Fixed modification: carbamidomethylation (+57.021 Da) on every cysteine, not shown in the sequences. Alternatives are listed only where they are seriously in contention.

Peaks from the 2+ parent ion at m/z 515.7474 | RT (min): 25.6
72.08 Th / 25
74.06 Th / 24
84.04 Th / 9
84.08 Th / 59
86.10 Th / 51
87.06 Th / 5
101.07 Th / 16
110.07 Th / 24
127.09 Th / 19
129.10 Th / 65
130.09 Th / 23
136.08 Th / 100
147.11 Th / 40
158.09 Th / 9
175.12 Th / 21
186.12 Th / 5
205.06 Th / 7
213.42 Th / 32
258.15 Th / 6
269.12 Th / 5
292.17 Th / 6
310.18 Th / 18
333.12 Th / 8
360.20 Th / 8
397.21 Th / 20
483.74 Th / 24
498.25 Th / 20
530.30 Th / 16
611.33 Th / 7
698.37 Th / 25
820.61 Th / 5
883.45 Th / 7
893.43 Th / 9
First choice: M(+15.99)GQSLTSYK 99%
Modified residues: oxidation on M1
Formula: C43H71N11O16S
Share of listed intensity explained: 74%
Taxon: Dreissena polymorpha
Neutral mass: 1029.480 Da
Labelled peaks: Y immonium 136.08, y1-H2O 129.10, K-NH3 immonium 84.08, L/I immonium 86.10, y1 147.11, y6 698.37, prec-CH4SO(2+) 483.74, T immonium 74.06, y1-NH3 130.09, y3 397.21, y4 498.25, y2 310.18, Q immonium 101.07, Q-NH3 immonium 84.04, b3 333.12, y5 611.33, b2 205.06, y8 883.45, y2-H2O 292.17, b3-CH4SO 269.12

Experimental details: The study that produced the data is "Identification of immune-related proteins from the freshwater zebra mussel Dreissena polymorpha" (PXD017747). Sample organism: Dreissena polymorpha. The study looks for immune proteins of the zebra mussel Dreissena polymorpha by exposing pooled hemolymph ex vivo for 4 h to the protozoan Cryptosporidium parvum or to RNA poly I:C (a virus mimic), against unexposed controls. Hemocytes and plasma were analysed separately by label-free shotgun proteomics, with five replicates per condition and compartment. The digestion used trypsin. Note that the instrument was Q Exactive HF.